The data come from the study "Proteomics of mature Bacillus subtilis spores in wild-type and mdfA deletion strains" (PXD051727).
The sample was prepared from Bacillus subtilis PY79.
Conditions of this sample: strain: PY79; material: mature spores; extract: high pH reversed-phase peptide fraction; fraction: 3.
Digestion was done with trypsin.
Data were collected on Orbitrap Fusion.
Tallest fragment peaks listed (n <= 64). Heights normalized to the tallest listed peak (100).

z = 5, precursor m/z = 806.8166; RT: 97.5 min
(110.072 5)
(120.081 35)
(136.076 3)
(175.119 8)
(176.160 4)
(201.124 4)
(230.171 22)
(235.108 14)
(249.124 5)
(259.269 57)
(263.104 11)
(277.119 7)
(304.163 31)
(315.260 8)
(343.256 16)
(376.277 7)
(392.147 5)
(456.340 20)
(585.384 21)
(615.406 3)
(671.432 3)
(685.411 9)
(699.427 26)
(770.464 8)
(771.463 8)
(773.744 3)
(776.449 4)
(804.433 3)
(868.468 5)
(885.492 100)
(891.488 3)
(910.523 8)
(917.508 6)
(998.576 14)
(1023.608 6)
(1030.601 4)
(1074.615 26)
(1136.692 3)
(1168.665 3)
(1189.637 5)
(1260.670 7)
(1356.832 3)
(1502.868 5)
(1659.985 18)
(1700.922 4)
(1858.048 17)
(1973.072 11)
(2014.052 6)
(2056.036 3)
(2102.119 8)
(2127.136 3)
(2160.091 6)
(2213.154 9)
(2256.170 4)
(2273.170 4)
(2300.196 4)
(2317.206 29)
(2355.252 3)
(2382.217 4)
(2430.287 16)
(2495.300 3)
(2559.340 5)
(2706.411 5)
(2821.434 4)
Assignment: (+229.16)-IIENADIFDFELSQEDM(+15.99)DK(+229.16)IDALNK(+229.16)DER
How sure: confident
Modifications: a TMT 6/10/11-plex tag on the N-terminus, oxidation on M17, a TMT 6/10/11-plex tag on K19 and a TMT 6/10/11-plex tag on K25
Elemental formula: C167[13C]12H284N39[15N]3O60S
Calculated monoisotopic mass: 4029.0497 Da
Matched intensity: 72%
Bonds covered: 14 of 27
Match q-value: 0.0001
Source protein: Glyoxal reductase (yvgN, O32210)
Taxon: Bacillus subtilis
Observed mass: 4029.047 Da
Stretches of unproven order: F8-D9, F10-D18, K19-I20, A22-N24, K25-D26
Peak assignments: 120.081 is Imm-F, 175.119 is y1, 201.124 is internal LS, 230.171 is whole tag, 235.108 is internal FD-CO, 249.124 is internal FE-CO, 263.104 is internal FD, 277.119 is internal FE, 304.163 is y2, 315.260 is a1, 343.256 is b1, 392.147 is internal DFE, 456.340 is b2, 585.384 is b3, 671.432 is a4, 699.427 is b4, 770.464 is b5, 776.449 is y4, 868.468 is b6-NH3, 885.492 is b6, 998.576 is b7, 1074.615 is y7, 1189.637 is y8, 1260.670 is b9, 1659.985 is y10, 1858.048 is y12-CH4SO, 1973.072 is y13-CH4SO, 2102.119 is y14-CH4SO, 2317.206 is y16-CH4SO, 2430.287 is y17-CH4SO, 2559.340 is y18-CH4SO, 2706.411 is y19-CH4SO, 2821.434 is y20-CH4SO